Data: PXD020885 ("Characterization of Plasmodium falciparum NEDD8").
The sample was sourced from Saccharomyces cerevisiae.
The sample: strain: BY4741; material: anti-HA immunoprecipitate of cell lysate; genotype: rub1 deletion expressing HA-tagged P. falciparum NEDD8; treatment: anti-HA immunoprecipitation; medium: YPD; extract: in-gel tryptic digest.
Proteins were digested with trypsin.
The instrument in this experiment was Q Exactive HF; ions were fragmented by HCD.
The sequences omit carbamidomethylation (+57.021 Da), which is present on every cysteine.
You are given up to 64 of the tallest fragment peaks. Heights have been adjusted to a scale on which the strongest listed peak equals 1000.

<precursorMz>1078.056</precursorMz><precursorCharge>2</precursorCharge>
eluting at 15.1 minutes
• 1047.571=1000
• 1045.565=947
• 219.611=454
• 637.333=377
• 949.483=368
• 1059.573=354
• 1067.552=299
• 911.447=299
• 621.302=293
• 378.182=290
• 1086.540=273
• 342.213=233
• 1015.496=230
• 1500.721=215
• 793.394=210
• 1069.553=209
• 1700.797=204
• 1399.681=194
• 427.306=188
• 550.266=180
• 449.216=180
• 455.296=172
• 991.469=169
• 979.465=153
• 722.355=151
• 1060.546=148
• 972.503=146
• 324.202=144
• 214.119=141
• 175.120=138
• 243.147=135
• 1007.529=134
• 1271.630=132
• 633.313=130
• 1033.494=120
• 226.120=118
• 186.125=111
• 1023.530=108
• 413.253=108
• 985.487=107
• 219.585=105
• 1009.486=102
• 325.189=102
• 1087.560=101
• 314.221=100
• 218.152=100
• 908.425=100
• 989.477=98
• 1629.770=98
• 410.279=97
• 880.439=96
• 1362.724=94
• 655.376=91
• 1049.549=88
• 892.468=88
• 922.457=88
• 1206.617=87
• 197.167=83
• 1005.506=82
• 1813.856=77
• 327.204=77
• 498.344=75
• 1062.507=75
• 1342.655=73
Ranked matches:
  KNVIAETGAGQHGVATATACAK, probability 0.99
Molecular formula: C89H151N29O31S; Theoretical neutral mass: 2154.0852 Da; Matched intensity: 42%; Bond coverage: 18 of 21; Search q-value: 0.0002; Organism: Saccharomyces cerevisiae; Precursor neutral mass: 2154.097 Da; Residues the ladder does not order: K1-N2, G10-Q11, A21-K22
Peaks accounted for:
• 1047.571=1000 unassigned
• 1045.565=947 unassigned
• 219.611=454 unassigned
• 637.333=377 unassigned
• 949.483=368 y10+
• 1059.573=354 unassigned
• 1067.552=299 unassigned
• 911.447=299 unassigned
• 621.302=293 y6+
• 378.182=290 y3+
• 1086.540=273 y11+
• 342.213=233 b3+
• 1015.496=230 unassigned
• 1500.721=215 y16+
• 793.394=210 y8+
• 1069.553=209 b11+
• 1700.797=204 y18+
• 1399.681=194 y15+
• 427.306=188 a4+
• 550.266=180 y5+
• 449.216=180 y4+
• 455.296=172 b4+
• 991.469=169 unassigned
• 979.465=153 unassigned
• 722.355=151 y7+
• 1060.546=148 unassigned
• 972.503=146 unassigned
• 324.202=144 b3-H2O+
• 214.119=141 unassigned
• 175.120=138 unassigned
• 243.147=135 b2+
• 1007.529=134 unassigned
• 1271.630=132 y13+
• 633.313=130 unassigned
• 1033.494=120 unassigned
• 226.120=118 b2-NH3+
• 186.125=111 unassigned
• 1023.530=108 unassigned
• 413.253=108 unassigned
• 985.487=107 unassigned
• 219.585=105 unassigned
• 1009.486=102 unassigned
• 325.189=102 b3-NH3+
• 1087.560=101 unassigned
• 314.221=100 a3+
• 218.152=100 y2+
• 908.425=100 unassigned
• 989.477=98 unassigned
• 1629.770=98 y17+
• 410.279=97 unassigned
• 880.439=96 unassigned
• 1362.724=94 b14+
• 655.376=91 b6+
• 1049.549=88 unassigned
• 892.468=88 y9+
• 922.457=88 unassigned
• 1206.617=87 b12+
• 197.167=83 unassigned
• 1005.506=82 y21-NH3++
• 1813.856=77 y19+
• 327.204=77 int NVI
• 498.344=75 unassigned
• 1062.507=75 unassigned
• 1342.655=73 y14+